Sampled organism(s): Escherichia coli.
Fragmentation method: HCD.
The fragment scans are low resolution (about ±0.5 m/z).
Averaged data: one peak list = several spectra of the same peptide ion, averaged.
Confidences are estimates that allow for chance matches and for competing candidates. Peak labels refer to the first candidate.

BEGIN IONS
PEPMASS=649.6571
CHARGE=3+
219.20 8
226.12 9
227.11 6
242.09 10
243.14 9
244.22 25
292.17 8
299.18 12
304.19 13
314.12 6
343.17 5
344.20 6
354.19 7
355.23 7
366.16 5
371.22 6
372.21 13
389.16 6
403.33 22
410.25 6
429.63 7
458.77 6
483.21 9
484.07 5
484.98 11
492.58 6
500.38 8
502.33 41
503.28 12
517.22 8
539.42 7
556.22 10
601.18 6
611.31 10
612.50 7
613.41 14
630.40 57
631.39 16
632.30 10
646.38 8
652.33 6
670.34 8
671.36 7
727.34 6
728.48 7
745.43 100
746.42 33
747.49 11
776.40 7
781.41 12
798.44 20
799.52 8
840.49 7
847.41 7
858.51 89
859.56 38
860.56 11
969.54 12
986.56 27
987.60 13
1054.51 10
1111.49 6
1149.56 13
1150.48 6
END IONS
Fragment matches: 745.43 y6, 858.51 y7, 630.40 y5, 502.33 y4, 859.56 y7 M+1, 746.42 y6 M+1, 986.56 y8, 403.33 y3, 798.44 b7, 631.39 y5 M+1, 613.41 y5-NH3, 304.19 y2, 1149.56 y9, 987.60 y8 M+1, 781.41 b7-NH3, 503.28 y4 M+1, 969.54 y8-NH3, 299.18 b3, 484.98 y8-H2O^2, 556.22 b5, 799.52 b7 M+1, 670.34 b6, 728.48 y6-NH3, 840.49 y7-H2O, 727.34 y6-H2O, 652.33 b6-H2O, 410.25 b4-NH3, 1150.48 y9 M+1
Proposed peptide: GQIQENQYQLN(+0.98)QVVER [99%]
Protein match: Cell division coordinator CpoB (cpoB, P45955)
Protein positions: 75-90
Protein's organism: Escherichia coli
Order not shown by the fragments: G1-I3, Q4-E5, E15-R16